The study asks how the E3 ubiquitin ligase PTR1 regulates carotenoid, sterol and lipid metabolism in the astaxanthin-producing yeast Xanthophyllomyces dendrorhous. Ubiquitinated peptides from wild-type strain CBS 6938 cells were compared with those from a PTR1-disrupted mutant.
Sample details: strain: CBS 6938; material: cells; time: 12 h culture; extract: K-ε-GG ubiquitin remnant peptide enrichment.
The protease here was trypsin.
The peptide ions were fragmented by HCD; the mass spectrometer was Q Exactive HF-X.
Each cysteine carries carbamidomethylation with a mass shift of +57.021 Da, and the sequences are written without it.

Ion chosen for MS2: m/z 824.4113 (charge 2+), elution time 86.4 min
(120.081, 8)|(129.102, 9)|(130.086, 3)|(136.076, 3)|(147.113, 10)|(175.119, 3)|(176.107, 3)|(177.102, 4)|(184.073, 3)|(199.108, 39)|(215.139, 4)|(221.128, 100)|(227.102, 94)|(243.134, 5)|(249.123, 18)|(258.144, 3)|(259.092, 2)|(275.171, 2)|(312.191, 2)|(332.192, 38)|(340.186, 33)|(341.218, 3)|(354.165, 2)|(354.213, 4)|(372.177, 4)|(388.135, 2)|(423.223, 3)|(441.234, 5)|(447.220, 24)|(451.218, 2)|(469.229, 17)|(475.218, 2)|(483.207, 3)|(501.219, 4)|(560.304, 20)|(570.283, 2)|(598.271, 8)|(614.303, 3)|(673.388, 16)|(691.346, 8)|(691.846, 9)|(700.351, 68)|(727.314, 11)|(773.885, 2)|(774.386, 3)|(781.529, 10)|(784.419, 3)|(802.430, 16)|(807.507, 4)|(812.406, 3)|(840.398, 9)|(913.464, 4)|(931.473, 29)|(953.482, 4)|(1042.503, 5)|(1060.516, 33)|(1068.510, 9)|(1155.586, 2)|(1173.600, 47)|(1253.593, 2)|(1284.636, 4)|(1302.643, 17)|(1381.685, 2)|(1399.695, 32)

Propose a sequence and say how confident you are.
TFPELEEELLDGQK (0.99)

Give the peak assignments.
120.081 -> immonium F; 129.102 -> y1-H2O; 130.086 -> y1-NH3; 147.113 -> y1; 199.108 -> internal-PE-CO; 215.139 -> internal-EL-CO; 221.128 -> a2; 227.102 -> internal-PE; 243.134 -> internal-EL; 249.123 -> b2; 258.144 -> y2-NH3; 259.092 -> internal-EE; 275.171 -> y2; 332.192 -> y3; 340.186 -> internal-PEL; 354.165 -> internal-ELE-H2O; 372.177 -> internal-ELE; 388.135 -> internal-EEE; 447.220 -> y4; 469.229 -> internal-PELE; 475.218 -> b4; 501.219 -> internal-ELEE; 560.304 -> y5; 598.271 -> internal-PELEE; 673.388 -> y6; 691.346 -> y12-H2O 2+; 691.846 -> y12-H2O 2+ iso1; 700.351 -> y12 2+; 727.314 -> internal-PELEEE; 773.885 -> y13 2+; 774.386 -> y13 2+ iso1; 784.419 -> y7-H2O; 802.430 -> y7; 913.464 -> y8-H2O; 931.473 -> y8; 1042.503 -> y9-H2O; 1060.516 -> y9; 1155.586 -> y10-H2O; 1173.600 -> y10; 1284.636 -> y11-H2O; 1302.643 -> y11; 1381.685 -> y12-H2O; 1399.695 -> y12

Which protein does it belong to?
Glycerol-3-phosphate dehydrogenase [NAD(+)] (A0A0F7SKH5), residues 398 to 411.

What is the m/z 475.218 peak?
The peak at m/z 475.218 is the ion b4, which here means the first 4 residues (TFPE), charge 1+.

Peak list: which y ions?
y1, y2, y3, y4, y5, y6, y7, y8, y9, y10, y11, y12 and y13.

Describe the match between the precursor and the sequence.
The error is +2.5 ppm relative to the theoretical m/z of 824.4092.